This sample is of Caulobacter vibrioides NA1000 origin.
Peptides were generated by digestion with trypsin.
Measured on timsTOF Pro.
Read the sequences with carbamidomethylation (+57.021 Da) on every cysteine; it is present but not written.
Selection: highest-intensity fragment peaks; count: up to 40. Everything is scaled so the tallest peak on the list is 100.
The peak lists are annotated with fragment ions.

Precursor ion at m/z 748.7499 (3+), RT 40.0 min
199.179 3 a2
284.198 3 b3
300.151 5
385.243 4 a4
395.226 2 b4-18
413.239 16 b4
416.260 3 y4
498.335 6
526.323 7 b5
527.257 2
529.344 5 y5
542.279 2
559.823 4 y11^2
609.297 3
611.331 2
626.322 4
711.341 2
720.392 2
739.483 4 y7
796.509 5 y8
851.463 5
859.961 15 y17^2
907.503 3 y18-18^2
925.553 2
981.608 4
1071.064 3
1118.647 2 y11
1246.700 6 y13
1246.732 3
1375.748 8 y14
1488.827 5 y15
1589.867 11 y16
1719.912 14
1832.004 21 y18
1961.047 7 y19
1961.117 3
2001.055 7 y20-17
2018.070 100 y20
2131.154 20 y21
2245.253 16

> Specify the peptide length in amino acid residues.
22 residues.

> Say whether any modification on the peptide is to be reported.
Modifications to report: none.

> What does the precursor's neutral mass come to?
With 1.00728 as the proton mass, (m/z − 1.00728) × 3 = 2243.228 Da.

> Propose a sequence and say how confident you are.
LLGEIETLEAGHGQGPILVAAR (almost certain, 99%)

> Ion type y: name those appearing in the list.
y4, y5, y7, y8, y11, y13, y14, y15, y16, y17, y18, y19, y20 and y21.

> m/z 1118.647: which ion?
The peak at m/z 1118.647 is the ion y11, which here means the last 11 residues (HGQGPILVAAR), charge 1+.

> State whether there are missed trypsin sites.
Zero missed sites.

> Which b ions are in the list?
b3, b4 and b5.